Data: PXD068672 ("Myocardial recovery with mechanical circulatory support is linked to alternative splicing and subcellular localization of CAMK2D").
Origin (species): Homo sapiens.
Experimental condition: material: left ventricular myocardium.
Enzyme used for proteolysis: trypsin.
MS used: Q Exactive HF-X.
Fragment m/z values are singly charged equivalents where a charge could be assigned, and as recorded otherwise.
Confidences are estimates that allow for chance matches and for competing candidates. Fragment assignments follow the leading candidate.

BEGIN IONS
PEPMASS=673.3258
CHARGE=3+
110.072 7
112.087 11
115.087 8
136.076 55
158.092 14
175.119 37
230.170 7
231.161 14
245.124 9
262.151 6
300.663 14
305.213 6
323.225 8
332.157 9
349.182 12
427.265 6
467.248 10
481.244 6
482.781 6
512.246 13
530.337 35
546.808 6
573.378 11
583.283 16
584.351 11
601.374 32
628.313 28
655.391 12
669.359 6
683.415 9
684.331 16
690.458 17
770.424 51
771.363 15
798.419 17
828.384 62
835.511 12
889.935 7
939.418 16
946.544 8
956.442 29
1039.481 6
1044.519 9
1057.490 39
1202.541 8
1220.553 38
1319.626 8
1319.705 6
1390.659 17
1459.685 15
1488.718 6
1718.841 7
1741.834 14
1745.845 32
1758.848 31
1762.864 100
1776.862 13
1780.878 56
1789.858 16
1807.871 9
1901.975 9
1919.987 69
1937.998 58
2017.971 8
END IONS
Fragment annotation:
ion	m/z
y1	175.119
y2	262.151
y3	349.182
y4	512.246
y5	583.283
y6	684.331
y7	771.363
y8	828.384
y9	956.442
y10	1057.490
y11	1220.553
y12	1319.626
y13	1390.659
b1++	231.161
b2	628.313
b4	798.419
b5++	481.244
y1-NH3	158.092
y2-NH3	245.124
y3-NH3	332.157
y9-NH3	939.418
y10-H2O	1039.481
y11-H2O	1202.541
y14-H3PO4	1459.685
b2-H3PO4	530.337
b3-H3PO4	601.374
b6-H2O	1044.519
b6-H3PO4++	482.781
b7-H3PO4++	546.808
b10-H3PO4++	669.359
b11-H2O	1488.718
a4	770.424
p	2017.971
imm(R-NH3)	112.087
imm(Y)	136.076
cleaved tag	305.213
Top candidate: [TMTpro]-RS[Phospho]AVYTQGSTAYSSR
Confidence in the match: 0.99
Not ruled out: none
Calculated monoisotopic mass: 2016.9591 Da; Precursor mass error: -1.7 ppm; Cleavages seen: 14 of 14; Protein match: Myomesin-1 (MYOM1, P52179); Protein positions: 35-49; Protein's organism: Homo sapiens; Stretches of unproven order: none